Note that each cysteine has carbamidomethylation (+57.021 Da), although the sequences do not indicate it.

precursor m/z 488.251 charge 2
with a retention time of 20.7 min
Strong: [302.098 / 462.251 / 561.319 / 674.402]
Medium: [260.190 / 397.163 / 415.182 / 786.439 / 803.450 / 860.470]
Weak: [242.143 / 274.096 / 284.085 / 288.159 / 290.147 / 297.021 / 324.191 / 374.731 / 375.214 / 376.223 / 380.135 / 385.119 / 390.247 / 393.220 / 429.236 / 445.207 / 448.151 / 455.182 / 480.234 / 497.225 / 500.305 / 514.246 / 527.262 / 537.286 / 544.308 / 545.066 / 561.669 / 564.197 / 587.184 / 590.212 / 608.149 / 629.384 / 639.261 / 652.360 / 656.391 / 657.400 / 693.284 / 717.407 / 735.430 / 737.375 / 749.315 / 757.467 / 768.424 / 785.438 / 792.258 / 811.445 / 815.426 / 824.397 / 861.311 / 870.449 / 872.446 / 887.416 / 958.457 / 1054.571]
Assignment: DGELVSDIK
Probability correct: 99%
Mods: none
Matched intensity: 76%
Bond coverage: 5 of 8
From protein: FAD/NAD(P)-binding domain-containing protein (PDIGIT_LOCUS13731, A0A9W4XWA4)
Position in protein: 292-300
Species: Periconia digitata
Neutral mass: 974.487 Da
Order not shown by the fragments: S6-K9
Explained peaks:
- 284.085: b3-H2O+
- 302.098: b3+
- 393.220: y7-H2O++
- 397.163: b4-H2O+
- 415.182: b4+
- 462.251: y4+
- 514.246: b5+
- 544.308: y5-NH3+
- 561.319: y5+
- 656.391: y6-H2O+
- 674.402: y6+
- 785.438: y7-H2O+
- 786.439: y7-NH3+
- 803.450: y7+
- 860.470: y8+

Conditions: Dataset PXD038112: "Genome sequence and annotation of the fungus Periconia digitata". Sample source (organism): Periconia digitata. Sample conditions: strain: Y3 (CNCM I-4278); material: mycelium. Peptides were produced with trypsin as the protease. MS used: timsTOF Pro.